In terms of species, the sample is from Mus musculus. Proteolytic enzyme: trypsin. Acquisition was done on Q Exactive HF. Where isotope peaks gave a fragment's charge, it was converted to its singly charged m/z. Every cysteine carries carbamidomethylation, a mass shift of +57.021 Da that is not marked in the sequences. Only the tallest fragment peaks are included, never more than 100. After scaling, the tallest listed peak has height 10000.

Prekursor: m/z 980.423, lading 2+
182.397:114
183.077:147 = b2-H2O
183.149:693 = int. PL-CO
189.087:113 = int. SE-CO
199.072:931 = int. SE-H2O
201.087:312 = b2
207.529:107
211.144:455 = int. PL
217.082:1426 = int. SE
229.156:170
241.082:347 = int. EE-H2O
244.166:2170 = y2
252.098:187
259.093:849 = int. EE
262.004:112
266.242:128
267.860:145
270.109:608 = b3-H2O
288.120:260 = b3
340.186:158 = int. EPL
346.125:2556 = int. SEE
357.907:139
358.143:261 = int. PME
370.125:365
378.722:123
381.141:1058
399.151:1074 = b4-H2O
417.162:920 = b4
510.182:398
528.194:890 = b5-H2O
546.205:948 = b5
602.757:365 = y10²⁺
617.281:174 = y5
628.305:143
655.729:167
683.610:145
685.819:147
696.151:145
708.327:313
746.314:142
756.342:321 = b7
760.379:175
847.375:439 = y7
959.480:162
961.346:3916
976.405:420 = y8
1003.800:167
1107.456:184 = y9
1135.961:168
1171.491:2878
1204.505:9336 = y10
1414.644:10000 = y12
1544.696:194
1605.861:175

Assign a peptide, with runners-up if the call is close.
EASEEPLPMETEEEDPK
Confidence: confident